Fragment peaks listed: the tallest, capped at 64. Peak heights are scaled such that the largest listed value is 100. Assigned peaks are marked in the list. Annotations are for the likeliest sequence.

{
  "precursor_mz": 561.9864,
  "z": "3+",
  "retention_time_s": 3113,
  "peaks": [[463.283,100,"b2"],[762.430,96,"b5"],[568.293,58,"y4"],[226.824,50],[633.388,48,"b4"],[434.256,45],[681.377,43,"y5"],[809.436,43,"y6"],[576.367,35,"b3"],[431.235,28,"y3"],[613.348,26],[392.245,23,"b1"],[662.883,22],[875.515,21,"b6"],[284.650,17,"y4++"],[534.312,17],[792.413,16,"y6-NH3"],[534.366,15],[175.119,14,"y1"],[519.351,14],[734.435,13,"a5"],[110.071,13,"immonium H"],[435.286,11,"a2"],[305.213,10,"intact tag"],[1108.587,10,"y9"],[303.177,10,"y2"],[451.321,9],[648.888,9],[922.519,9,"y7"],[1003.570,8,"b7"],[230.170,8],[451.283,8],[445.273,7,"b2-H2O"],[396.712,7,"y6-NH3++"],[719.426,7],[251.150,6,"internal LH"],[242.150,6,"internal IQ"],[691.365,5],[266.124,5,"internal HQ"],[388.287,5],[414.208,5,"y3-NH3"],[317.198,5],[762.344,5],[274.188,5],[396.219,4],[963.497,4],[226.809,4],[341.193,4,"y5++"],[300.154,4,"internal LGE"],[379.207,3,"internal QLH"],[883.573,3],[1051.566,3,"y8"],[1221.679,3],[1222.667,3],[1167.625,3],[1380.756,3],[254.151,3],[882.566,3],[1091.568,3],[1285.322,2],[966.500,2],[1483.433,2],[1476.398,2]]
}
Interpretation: (tmtpro)-SALGEIQLHQQR (prob. 99%)
Chemical formula: C66[13C]7H123N21[15N]2O22; Mass error: -0.9 ppm; Bond coverage: 11 of 11; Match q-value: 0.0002; Protein: Lipoprotein (Bd0210, Q6MR85); Residues: 188-199; Neutral mass: 1682.937 Da

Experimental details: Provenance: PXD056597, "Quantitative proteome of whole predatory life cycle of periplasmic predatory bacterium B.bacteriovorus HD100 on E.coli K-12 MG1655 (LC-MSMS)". The analysed material came from Bdellovibrio bacteriovorus HD100. Sample conditions: strain: HD100 and K-12 MG1655; material: cell pellet; genotype: wild type; medium: Ca/HEPES buffer. Proteins were proteolysed with trypsin. Tandem mass spectra were obtained on Orbitrap Fusion Lumos.